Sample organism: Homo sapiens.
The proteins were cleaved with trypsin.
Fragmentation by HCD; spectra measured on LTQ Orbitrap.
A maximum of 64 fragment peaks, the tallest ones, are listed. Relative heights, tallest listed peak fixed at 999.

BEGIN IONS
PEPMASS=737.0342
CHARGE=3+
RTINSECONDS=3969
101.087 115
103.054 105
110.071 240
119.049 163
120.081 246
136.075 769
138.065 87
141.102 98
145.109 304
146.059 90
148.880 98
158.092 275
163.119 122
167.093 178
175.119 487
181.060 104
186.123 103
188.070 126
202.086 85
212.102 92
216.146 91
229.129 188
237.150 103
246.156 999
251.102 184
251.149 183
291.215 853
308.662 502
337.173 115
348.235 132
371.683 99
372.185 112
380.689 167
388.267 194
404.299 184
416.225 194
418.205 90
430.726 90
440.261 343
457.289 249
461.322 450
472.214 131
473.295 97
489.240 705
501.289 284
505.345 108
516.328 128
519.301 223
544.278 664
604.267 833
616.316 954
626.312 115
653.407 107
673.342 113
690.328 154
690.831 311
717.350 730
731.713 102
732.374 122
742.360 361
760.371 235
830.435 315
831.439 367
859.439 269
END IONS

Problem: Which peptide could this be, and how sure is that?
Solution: (itraq4)-RAEDGSVIDYELIDQDAR (confidence 0.99)

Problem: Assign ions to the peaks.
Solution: 136.075 = Imm-Y | 145.109 = whole tag | 158.092 = y1-NH3 | 175.119 = y1 | 229.129 = y2-NH3 | 246.156 = y2 | 251.149 = b3^2 | 308.662 = b4^2 | 337.173 = b5^2 | 371.683 = b6-H2O^2 | 380.689 = b6^2 | 472.214 = y4-NH3 | 473.295 = a3 | 489.240 = y4 | 501.289 = b3 | 544.278 = b9^2 | 604.267 = y5 | 616.316 = b4 | 673.342 = b5 | 690.328 = b11^2 | 717.350 = y6 | 732.374 = a6 | 742.360 = b6-H2O | 760.371 = b6 | 830.435 = y7 | 831.439 = a7 | 859.439 = b7

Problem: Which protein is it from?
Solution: Annexin A2 (ANXA2, P07355), residues 179 to 196.